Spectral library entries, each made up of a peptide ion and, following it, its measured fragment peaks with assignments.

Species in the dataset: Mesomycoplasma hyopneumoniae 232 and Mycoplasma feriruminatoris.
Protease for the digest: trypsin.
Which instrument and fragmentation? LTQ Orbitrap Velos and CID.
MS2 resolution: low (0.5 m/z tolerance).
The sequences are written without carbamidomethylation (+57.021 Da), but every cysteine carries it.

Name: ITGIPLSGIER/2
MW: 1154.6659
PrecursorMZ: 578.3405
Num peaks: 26
187.1 1
197.1 1
215.1 5 b2
230.1 1
254.1 10 b3-H2O
255.3 1
272.1 7 b3
339.3 2
357.3 27 a4
358.3 3
385.3 13 b4
386.3 8
474.4 2 y4
478.6 1
521.9 1
529.0 1
542.8 1
674.4 1
709.1 4
710.1 1
758.7 2
771.5 100 y7
772.5 35 y7 13C
927.5 3
941.6 8 y9
942.6 3 y9 13C
Certainty: 0.99

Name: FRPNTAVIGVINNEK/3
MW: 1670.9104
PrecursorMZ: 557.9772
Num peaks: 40
344.2 10 b6^2
384.8 12 b7-H2O^2
387.2 7 y7^2
393.8 43 b7^2
430.2 10
436.4 9
441.4 16 b8-H2O^2
443.7 43 y8^2
444.3 11
445.2 41
450.4 71 b8^2
464.8 8
469.8 14 b9-H2O^2
471.8 7
474.3 8
478.8 61 b9^2
493.3 8 y9^2
504.2 36 y4
505.3 7 y4 13C
514.3 13
519.5 12
528.4 70 b10^2
529.3 7
575.3 7
585.0 21 b11^2
617.3 71 y5
618.3 13 y5 13C
641.9 11 b12^2
687.4 19 b6
699.2 10 b13^2 or y6-NH3
716.4 35 y6
717.4 8 y6 13C
756.1 10
773.4 100 y7
774.4 22 y7 13C
786.4 70 b7
787.4 20 b7 13C
886.5 16 y8
899.5 8 b8
956.4 13 b9
Certainty: 0.99

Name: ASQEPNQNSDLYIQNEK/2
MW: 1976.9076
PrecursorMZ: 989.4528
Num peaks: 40
390.3 12 y3
501.3 18 y4-NH3
518.3 26 y4
631.4 36 y5
704.5 14
755.6 12 b7
773.7 23
782.1 100 y13^2
782.9 21
794.5 38 y6
795.5 27
802.5 14
818.5 17
819.5 25
898.7 12
903.6 23
904.5 21
907.6 21 y7
908.6 13 y7 13C
914.7 12
915.5 21
916.5 14
932.5 41
933.5 37
934.5 19
1031.6 21
1032.6 22
1058.6 15
1109.6 26 y9
1110.7 18 y9 13C
1145.8 17
1223.7 24 y10
1288.8 29
1289.8 22
1389.9 12
1390.8 16
1550.9 12
1562.9 47 y13
1563.8 51 y13 13C
1564.9 15
Certainty: 0.90

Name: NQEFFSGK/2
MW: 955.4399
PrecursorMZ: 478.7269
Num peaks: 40
175.1 4
197.1 9
204.1 5 y2
209.0 6
225.1 11 b2-H2O
226.1 18 b2-NH3
243.1 26 b2
291.2 19 y3
296.1 6
321.1 5
337.1 6
338.1 13
345.3 4
355.3 5 b3-NH3
372.2 13 b3
412.8 19 y7-H2O^2
421.8 13 y7^2
431.6 5
432.4 7
438.3 36 y4
439.4 12 y4 13C
440.7 15
444.2 15
447.4 5
452.6 30
453.3 28
484.2 5
585.4 58 y5
586.3 17 y5 13C
590.4 5
602.3 12
696.4 9 y6-H2O
714.4 100 y6
715.4 25 y6 13C
725.4 5 a6
731.4 34
732.4 10
781.5 4
796.5 5
852.5 6
Certainty: 0.99

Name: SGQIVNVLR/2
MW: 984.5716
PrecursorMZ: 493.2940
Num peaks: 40
175.0 6 y1
256.1 2 b3-NH3
273.1 27 b3
274.1 2
288.2 18 y2
324.2 2
341.2 2
351.1 2
358.2 13 a4
368.2 3 b4-H2O
369.3 3
386.2 28 b4
387.2 13 y3
406.6 2
412.4 30
421.3 17 y7^2
440.2 5
441.2 2
450.1 10 y8^2
451.2 2
457.2 7 a5
461.9 2
467.2 5 b5-H2O
468.3 3
501.3 50 y4
502.2 9 y4 13C
536.4 3
537.3 3
582.3 2 b6-NH3
599.3 3 b6
600.4 100 y5
601.4 21 y5 13C
649.4 3
681.4 4 b7-NH3
698.3 7 b7
713.4 53 y6
714.4 13 y6 13C
794.5 3 b8-NH3
811.4 8 b8
812.4 5 b8 13C
Certainty: 0.99